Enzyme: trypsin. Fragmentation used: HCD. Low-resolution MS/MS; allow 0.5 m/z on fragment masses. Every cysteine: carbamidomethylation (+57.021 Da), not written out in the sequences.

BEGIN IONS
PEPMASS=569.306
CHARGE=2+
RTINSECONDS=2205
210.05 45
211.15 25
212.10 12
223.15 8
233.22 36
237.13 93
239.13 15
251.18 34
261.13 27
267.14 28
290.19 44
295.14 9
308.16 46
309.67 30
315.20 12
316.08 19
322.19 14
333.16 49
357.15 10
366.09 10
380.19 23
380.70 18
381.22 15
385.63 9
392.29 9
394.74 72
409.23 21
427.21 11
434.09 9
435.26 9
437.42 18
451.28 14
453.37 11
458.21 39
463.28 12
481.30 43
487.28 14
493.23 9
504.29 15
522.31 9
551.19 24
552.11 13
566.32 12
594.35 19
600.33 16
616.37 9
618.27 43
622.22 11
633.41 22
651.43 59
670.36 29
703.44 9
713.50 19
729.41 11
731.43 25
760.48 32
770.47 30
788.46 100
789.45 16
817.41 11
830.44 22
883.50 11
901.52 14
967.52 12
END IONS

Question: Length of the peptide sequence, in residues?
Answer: 10 residues long.

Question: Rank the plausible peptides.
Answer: GIHTLEHLFA
Match confidence: 99%

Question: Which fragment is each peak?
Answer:
- y2, 237.13
- b3-H2O, 290.19
- b3, 308.16
- b7 2+, 394.74
- b4, 409.23
- y4, 487.28
- b5-H2O, 504.29
- b5, 522.31
- y5, 616.37
- b6-H2O, 633.41
- b6, 651.43
- y6, 729.41
- b7, 788.46
- b7 M+1, 789.45
- y7, 830.44
- b8-H2O, 883.50
- b8, 901.52
- y8, 967.52

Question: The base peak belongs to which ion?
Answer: Ion: b7. m/z: 788.46. Corresponds to the first 7 residues (GIHTLEH), charge 1+.

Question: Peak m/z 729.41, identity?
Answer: Identity of m/z 729.41: y6 - the last 6 residues (LEHLFA), charge 1+.

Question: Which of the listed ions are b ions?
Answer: b3, b4, b5, b6, b7 and b8.

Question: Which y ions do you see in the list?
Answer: y2, y4, y5, y6, y7 and y8.